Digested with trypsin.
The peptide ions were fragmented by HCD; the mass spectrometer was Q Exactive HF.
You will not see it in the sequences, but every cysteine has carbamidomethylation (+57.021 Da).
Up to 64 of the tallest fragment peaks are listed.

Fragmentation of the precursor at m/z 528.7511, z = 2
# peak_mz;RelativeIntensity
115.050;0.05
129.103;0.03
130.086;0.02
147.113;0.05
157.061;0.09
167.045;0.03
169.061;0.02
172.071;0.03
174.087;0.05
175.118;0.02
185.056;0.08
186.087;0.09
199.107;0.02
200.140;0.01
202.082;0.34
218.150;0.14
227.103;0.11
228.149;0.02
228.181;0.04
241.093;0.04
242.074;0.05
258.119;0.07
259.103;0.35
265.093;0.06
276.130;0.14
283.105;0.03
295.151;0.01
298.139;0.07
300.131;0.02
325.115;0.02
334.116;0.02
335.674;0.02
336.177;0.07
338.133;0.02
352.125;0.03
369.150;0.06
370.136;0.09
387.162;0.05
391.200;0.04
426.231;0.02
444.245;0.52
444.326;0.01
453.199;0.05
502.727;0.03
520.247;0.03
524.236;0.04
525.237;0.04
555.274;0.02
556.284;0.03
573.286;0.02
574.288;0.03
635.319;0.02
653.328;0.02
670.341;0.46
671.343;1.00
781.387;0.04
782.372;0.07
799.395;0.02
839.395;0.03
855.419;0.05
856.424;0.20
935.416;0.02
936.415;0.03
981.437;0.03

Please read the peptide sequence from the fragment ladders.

In neutral form, the 2+ precursor at m/z 528.7511 has a mass of 1055.488 Da.

y ladder (C-terminus first), start = water + proton (19.018):
y1 147.113: +128.095 = K
y2 218.150: +71.037 = A
y4 444.245: +226.095 = a gap, perhaps E + P
y5 573.286: +129.041 = E
y6 670.341: +97.055 = P
y8 855.419: +185.078 = a gap, perhaps A + N, or G + Q
MH+ minus the last y ion: 201.08 = a gap, perhaps N + S

The b ions, taken from the N-terminus, build up from a proton (1.007):
b2 202.082: +201.075 = a gap, perhaps N + S
b3 259.103: +57.021 = G
b4 387.162: +128.059 = Q

From these steps alone: [201.075]GQPE[226.095]AK.

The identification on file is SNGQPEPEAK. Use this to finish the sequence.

201.075 Da is SN, whose residues add up to 201.075.
226.095 Da is PE, whose residues add up to 226.095.
Calculated mass 1055.488 Da; observed 1055.488 Da.

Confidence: almost certain, 99%
Ion assignments: y1 147.113, y2 218.150, y4 444.245, y5 573.286, y6 670.341, y6++ 335.674, y8 855.419, b2 202.082, b3 259.103, b4 387.162, y1-H2O 129.103, y1-NH3 130.086, y2-H2O 200.140, y4-H2O 426.231, y5-H2O 555.274, b2-NH3 185.056, b3-H2O 241.093, b3-NH3 242.074, b4-H2O 369.150, b4-NH3 370.136, a2 174.087, internal-NG 172.071, internal-GQ 186.087, internal-PE-CO 199.107, internal-PE 227.103, internal-PEA 298.139, internal-NGQ 300.131, internal-PEPE 453.199, internal-PEPEA 524.236